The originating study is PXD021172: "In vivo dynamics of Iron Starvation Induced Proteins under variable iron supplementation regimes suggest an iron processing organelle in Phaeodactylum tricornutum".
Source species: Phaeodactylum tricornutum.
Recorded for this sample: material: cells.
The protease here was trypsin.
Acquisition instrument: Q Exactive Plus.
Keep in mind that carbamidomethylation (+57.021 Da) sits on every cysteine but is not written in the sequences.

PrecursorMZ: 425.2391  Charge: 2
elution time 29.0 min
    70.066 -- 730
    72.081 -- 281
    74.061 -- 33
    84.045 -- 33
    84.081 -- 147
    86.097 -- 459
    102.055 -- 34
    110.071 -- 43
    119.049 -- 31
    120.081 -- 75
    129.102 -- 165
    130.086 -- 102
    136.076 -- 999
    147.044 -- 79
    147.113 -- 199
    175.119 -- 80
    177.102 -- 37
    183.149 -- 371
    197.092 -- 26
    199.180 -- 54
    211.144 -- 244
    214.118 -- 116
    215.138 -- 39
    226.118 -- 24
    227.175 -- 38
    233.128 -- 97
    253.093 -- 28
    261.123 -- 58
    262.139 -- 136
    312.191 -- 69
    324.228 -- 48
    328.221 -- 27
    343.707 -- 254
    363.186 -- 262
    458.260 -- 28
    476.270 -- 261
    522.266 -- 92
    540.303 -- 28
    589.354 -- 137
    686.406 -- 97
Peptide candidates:
1) YPIITDK	99%
Mods: none | Calculated mass: 848.4644 Da | Share of listed intensity explained: 83% | Cleavages seen: 6 of 6 | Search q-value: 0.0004 | Source protein: Large ribosomal subunit protein uL23c (rpl23, A0T0I0) | Order not shown by the fragments: none
Fragment assignments:
70.07 Imm-P
74.06 Imm-T
84.08 Imm-K-NH3
86.10 Imm-L/I
129.10 y1-H2O+
130.09 y1-NH3+
136.08 Imm-Y
147.11 y1+
183.15 internal-PI-CO
199.18 internal-II-CO
211.14 internal-PI
215.14 internal-IT
227.18 internal-II
233.13 a2+
261.12 b2+
262.14 y2+
324.23 internal-PII
328.22 internal-IIT
343.71 y6++
363.19 y3+
458.26 y4-H2O+
476.27 y4+
540.30 internal-PIITD
589.35 y5+
686.41 y6+